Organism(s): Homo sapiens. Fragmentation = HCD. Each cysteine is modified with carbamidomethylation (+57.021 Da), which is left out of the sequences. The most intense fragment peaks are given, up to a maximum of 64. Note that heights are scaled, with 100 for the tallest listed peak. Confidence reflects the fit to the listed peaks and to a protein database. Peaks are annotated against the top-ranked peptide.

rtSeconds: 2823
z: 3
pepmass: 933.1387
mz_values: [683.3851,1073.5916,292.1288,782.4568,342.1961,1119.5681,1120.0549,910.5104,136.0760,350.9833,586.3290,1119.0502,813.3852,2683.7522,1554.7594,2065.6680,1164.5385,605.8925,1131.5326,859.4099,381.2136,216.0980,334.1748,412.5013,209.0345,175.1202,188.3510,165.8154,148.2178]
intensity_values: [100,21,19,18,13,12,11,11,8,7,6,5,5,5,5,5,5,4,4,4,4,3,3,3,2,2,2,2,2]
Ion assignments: 683.3851 y6, 1073.5916 y9, 292.1288 YQ internal, 782.4568 y7, 342.1961 y6++, 910.5104 y8, 136.0760 Imm-Y, 586.3290 y5, 1119.0502 y20++, 813.3852 b15++, 381.2136 VPPS internal, 334.1748 b3, 175.1202 y1
Peptide matches:
1. GIYQVPTGHGTQEQEVYQVPPSVQR, 90%
Mods: none
Formula: C123H189N35O40
Monoisotopic mass: 2796.3831 Da
Precursor mass error: +4.0 ppm
Intensity explained: 74%
Cleavages seen: 9 of 24
Organism: Homo sapiens
Neutral mass: 2796.394 Da
Residues whose order the peaks leave open: G1-Y3, Q4-V5, P6-E15, P21-Q24